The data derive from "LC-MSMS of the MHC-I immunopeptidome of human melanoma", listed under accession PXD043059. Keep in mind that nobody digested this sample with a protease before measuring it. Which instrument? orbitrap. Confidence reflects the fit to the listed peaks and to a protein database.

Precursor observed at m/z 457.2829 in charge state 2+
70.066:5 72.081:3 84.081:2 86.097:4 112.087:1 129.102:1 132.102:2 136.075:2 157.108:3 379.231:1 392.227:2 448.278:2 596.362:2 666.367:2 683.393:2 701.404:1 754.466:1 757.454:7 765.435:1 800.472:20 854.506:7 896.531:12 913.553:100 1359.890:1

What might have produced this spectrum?
RPSVRSVL
Certainty: 0.98

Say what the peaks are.
70.066: P immonium, 72.081: V immonium, 86.097: L/I immonium, 112.087: R-NH3 immonium, 132.102: y1, 379.231: y7++, 448.278: prec-H2O++, 596.362: b5, 666.367: b6-NH3, 683.393: b6, 757.454: y7, 765.435: b7-NH3, 913.553: prec

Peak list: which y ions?
y1 and y7.